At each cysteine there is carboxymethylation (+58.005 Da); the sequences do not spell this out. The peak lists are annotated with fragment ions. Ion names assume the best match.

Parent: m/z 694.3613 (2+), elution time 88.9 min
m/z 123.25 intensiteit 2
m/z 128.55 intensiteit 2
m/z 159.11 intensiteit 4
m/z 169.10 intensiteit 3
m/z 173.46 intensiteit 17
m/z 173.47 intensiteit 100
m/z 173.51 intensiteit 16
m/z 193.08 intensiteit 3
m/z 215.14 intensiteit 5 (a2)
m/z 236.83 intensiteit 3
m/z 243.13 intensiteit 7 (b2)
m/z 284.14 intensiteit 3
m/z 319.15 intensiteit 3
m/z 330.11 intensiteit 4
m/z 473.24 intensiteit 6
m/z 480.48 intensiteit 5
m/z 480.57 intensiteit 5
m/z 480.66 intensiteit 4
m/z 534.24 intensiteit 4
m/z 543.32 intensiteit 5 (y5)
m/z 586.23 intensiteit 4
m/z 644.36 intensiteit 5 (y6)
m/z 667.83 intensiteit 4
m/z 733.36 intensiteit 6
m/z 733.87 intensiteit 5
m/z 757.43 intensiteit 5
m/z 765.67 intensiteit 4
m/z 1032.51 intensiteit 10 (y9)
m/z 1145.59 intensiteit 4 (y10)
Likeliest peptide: LEICNLTPDALK (probable)
Molecular formula: C60H102N14O21S | Theoretical neutral mass: 1386.7065 Da | Precursor mass error: +1.1 ppm | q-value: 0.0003

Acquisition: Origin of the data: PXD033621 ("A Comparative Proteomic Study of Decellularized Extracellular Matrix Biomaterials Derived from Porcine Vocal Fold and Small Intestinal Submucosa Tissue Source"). The biological source of the sample is Sus scrofa. Recorded for this sample: material: vocal fold; treatment: native (not decellularized). Enzymatic digestion was performed using trypsin. The instrument was Orbitrap Fusion.